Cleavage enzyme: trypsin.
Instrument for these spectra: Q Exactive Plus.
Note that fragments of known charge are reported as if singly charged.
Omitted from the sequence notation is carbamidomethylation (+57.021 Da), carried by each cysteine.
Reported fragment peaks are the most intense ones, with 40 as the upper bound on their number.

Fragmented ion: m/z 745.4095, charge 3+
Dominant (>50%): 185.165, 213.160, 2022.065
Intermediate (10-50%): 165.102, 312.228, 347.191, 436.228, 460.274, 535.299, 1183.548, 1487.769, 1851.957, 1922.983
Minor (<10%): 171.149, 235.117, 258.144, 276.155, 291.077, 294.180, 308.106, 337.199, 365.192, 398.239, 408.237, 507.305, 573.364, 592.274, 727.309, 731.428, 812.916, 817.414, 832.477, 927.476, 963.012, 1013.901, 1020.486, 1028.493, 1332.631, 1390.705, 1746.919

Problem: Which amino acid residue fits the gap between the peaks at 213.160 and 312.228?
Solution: A gap of 99.068 fits valine (V), residue mass 99.068.

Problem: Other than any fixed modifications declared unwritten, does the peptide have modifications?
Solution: No, there is none to report.

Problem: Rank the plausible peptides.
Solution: IVVAGGLHPGQSTNATSALIAEK 99%

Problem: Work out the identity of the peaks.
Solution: 185.165 [a2+]; 213.160 [b2+]; 2022.065 [y21+]; 1487.769 [y15+]; 1922.983 [y20+]; 347.191 [y3+]; 1851.957 [y19+]; 312.228 [b3+]; 460.274 [y4+]; 832.477 [y8+]; 731.428 [y7+]; 365.192 [GGLH internal]; 276.155 [y2+]; 1390.705 [y14+]; 258.144 [y2-H2O+]; 573.364 [y5+]; 235.117 [HP internal]; 812.916 [y16++]

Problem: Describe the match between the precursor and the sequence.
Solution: m/z calculated: 745.4095. Resulting error: 0.0 ppm.